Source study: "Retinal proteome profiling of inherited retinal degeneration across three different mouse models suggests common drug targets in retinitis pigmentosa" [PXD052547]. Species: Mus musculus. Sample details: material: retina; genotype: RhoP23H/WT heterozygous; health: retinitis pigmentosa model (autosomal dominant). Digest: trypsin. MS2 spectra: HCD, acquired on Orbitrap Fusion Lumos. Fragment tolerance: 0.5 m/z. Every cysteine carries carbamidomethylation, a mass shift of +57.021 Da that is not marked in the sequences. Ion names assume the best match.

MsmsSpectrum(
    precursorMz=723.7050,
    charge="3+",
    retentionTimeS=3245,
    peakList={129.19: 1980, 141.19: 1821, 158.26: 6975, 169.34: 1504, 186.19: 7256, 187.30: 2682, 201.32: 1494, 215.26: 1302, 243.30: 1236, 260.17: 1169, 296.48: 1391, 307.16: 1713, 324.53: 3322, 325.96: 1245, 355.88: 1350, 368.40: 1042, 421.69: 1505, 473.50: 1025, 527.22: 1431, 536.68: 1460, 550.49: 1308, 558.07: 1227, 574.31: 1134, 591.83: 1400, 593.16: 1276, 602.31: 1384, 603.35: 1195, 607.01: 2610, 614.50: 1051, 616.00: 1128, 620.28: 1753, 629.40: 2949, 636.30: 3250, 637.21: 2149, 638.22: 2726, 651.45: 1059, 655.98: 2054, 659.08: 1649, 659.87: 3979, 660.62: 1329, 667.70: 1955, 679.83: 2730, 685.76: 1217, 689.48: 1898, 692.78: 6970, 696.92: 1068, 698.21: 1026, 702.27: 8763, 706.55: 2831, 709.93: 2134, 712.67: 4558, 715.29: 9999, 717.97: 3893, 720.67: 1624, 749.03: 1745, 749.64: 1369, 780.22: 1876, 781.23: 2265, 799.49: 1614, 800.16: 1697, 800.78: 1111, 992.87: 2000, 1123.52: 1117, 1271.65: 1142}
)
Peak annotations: 780.22 y_6, 636.30 y_10++, 692.78 y_11++, 749.03 y_12++, 186.19 b_2, 243.30 b_3, 158.26 a_2, 215.26 a_3
Call: NAGQTVTIIAQYKPEEYSR as its M+1 isotope (prob. 0.25) or NAGQTVTIIAQ[+0.9840]YKPEEYSR (prob. 0.10)
Deamidation and a 13C precursor both add about 1 Da.
Measured neutral mass: 2168.093 Da (M+1 peak)